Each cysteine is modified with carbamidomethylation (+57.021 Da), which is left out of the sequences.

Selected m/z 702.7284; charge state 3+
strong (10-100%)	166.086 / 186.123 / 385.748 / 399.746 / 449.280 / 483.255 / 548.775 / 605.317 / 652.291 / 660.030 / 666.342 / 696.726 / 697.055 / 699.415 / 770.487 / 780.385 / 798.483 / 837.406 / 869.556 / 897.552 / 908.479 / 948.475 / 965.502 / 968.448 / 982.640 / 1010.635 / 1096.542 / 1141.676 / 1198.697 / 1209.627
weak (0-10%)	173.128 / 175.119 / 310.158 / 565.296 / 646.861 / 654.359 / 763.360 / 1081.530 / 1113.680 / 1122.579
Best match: TSLRGLAVVLMGKNTMMRK
Match confidence: very strong, 99%
PTMs: none | Chemical formula: C89H164N28O24S3 | Error: -0.1 ppm | Matched intensity: 85% | Backbone bonds with an ion: 9 of 18 | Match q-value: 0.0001 | Protein match: Large ribosomal subunit protein uL10 (RpLP0, P19889) | Species: Drosophila melanogaster
Matched peaks: 897.552 b(9); 798.483 b(8); 965.502 y(8); 780.385 y(6); 1096.542 y(9); 1010.635 b(10); 699.415 b(7); 1209.627 y(10); 869.556 a(9); 1141.676 b(11); 697.055 parent-NH3+++; 186.123 internal-GK; 908.479 y(7); 666.342 y(5); 982.640 a(10); 548.775 y(9)++; 483.255 y(8)++; 1198.697 b(12); 770.487 a(8); 449.280 b(9)++; 605.317 y(10)++; 399.746 b(8)++; 696.726 parent-H2O+++; 948.475 y(8)-NH3; 1113.680 a(11); 763.360 y(6)-NH3; 565.296 y(4)

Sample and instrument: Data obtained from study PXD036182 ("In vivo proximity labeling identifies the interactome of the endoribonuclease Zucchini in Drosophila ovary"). The origin of the sample is Drosophila melanogaster. Proteolysis: trypsin. Acquisition details: instrument Orbitrap Eclipse, fragmentation HCD.